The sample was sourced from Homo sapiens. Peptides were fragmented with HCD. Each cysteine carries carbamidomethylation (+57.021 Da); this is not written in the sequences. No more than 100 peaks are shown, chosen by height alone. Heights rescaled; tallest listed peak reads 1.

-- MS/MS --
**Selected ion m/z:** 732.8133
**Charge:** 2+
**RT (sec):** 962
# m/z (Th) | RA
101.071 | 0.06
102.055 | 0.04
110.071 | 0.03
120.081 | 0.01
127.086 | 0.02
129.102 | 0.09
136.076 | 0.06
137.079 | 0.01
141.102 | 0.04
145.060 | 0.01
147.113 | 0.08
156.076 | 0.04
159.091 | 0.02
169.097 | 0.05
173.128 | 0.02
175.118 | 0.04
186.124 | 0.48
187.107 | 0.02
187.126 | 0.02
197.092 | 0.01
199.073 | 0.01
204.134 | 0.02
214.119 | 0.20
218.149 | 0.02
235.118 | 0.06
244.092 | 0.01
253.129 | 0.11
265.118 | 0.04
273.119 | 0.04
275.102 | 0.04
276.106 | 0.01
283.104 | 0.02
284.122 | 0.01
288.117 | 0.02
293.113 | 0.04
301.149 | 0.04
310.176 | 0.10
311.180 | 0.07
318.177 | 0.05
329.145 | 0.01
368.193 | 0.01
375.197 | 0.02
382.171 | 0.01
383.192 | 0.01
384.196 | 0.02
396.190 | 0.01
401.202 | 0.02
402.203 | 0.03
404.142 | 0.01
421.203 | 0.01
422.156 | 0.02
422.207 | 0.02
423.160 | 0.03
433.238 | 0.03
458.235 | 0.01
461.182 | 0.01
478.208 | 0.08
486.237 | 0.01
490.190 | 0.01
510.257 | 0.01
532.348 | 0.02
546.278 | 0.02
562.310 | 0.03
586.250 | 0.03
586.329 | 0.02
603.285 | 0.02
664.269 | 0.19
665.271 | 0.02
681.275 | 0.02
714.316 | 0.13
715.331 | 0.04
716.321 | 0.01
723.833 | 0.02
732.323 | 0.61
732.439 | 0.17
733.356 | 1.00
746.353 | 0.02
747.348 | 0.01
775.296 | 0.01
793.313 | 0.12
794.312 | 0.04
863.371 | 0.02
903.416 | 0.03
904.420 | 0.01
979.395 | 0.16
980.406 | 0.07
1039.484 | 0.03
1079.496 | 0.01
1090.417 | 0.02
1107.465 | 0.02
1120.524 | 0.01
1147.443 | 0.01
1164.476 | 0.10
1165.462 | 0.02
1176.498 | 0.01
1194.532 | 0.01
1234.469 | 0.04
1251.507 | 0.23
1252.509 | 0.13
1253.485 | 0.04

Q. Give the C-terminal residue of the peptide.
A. Residue: lysine (K).

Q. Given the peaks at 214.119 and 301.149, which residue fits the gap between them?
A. With a residue mass of 87.032, serine (S) matches the gap of 87.030.

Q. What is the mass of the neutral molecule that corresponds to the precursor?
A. From (m/z − 1.00728) × 2 we get 1463.612 Da.

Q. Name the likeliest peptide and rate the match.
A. NVSGQWEGECNGK (almost certain)

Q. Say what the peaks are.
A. 147.113 -> y1, 204.134 -> y2, 318.177 -> y3, 478.208 -> y4, 664.269 -> y6, 793.313 -> y7, 979.395 -> y8, 1107.465 -> y9, 1164.476 -> y10, 1251.507 -> y11, 214.119 -> b2, 301.149 -> b3, 486.237 -> b5, 1147.443 -> b10, 129.102 -> y1-H2O, 187.107 -> y2-NH3, 461.182 -> y4-NH3, 775.296 -> y7-H2O, 1090.417 -> y9-NH3, 1234.469 -> y11-NH3, 197.092 -> b2-NH3, 284.122 -> b3-NH3, 186.124 -> a2, 458.235 -> a5, 145.060 -> int SG, 273.119 -> int SGQ, 101.071 -> imm(Q), 102.055 -> imm(E), 159.091 -> imm(W), 187.126 -> a2 M+1, 665.271 -> y6 M+1, 794.312 -> y7 M+1, 980.406 -> y8 M+1, 1252.509 -> y11 M+1